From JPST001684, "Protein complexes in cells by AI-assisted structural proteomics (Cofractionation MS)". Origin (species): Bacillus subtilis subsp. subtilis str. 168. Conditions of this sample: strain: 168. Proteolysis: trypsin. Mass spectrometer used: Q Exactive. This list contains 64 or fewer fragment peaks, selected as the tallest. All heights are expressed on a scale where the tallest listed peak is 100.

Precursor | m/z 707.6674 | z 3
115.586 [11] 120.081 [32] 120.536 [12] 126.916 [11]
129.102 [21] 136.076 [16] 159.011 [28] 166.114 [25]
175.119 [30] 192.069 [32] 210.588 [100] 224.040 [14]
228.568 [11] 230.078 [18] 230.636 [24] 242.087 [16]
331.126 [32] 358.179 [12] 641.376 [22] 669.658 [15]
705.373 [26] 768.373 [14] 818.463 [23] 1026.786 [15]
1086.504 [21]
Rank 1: DNEEIRTLDSIMDEERR (confidence 90%)
Modified residues: none
Chemical formula: C84H141N27O35S
Monoisotopic mass: 2119.9804 Da
Error: -0.0 ppm
Backbone bonds with an ion: 5 of 16
Protein: DNA polymerase III PolC-type (polC, P13267)
Position in protein: 221-237
Protein's organism: Bacillus subtilis
Observed mass: 2119.980 Da
Order not shown by the fragments: D1-N2, E3-D9, S10-E14
Peak identities: 166.114 (y2++), 175.119 (y1), 230.078 (b2), 230.636 (y3++), 331.126 (a3), 1086.504 (b9)